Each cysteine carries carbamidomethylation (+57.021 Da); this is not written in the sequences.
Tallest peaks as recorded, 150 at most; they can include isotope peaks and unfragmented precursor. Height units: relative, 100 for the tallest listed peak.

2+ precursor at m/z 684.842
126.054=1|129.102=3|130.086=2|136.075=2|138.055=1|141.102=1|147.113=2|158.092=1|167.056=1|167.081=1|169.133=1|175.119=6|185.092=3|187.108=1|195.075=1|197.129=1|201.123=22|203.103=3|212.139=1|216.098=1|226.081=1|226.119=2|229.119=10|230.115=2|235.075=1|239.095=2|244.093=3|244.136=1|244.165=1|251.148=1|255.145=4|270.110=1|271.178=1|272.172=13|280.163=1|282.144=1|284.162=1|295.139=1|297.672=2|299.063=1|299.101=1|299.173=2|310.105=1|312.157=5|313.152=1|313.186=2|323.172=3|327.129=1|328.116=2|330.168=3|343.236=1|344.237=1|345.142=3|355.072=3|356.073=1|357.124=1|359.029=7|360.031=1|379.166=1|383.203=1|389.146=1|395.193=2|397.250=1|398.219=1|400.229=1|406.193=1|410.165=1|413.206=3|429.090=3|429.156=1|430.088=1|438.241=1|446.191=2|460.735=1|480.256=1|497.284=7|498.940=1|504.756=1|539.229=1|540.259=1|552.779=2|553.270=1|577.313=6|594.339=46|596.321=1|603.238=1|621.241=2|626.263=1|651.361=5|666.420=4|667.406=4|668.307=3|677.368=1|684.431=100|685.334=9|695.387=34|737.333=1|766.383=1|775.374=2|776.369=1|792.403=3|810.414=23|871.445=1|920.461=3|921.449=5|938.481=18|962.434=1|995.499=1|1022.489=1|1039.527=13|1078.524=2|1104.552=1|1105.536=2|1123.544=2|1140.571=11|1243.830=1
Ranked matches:
1. DITTQDTPPQPR (almost certain)
Formula: C57H93N17O22
Calculated mass: 1367.6681 Da
Backbone bonds with an ion: 10 of 11
Protein match: Glutamate--cysteine ligase (g.30095, A0A1B6EXE4)
Position in protein: 492-503
Precursor neutral mass: 1367.669 Da
Residues whose order the peaks leave open: D1-I2
What each peak is: 158.092: y1-NH3 | 175.119: y1 | 185.092: internal TT-H2O | 201.123: a2 | 203.103: internal TT | 216.098: internal QD-CO | 226.119: internal PQ | 229.119: b2 | 230.115: internal TQ | 244.093: internal QD | 255.145: y2-NH3 | 272.172: y2 | 312.157: b3-H2O | 323.172: internal PPQ | 327.129: internal TQD-H2O | 330.168: b3 | 345.142: internal TQD | 383.203: y3-NH3 | 400.229: y3 | 413.206: b4-H2O | 446.191: internal TTQD | 460.735: y8-H2O²⁺ | 480.256: y4-NH3 | 497.284: y4 | 577.313: y5-NH3 | 594.339: y5 | 677.368: y6-H2O | 695.387: y6 | 792.403: y7-H2O | 810.414: y7 | 920.461: y8-H2O | 921.449: y8-NH3 | 938.481: y8 | 1022.489: y9-NH3 | 1039.527: y9 | 1123.544: y10-NH3 | 1140.571: y10

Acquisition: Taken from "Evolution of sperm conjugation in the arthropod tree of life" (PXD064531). Sample conditions: organism: Cuerna striata; material: spermatostyles (pooled from several males); extract: SDS-PAGE gel slice, in-gel tryptic digest; fraction: gel slice 2. Proteolysis: trypsin. The mass spectrometer used for acquisition was Orbitrap Fusion Lumos.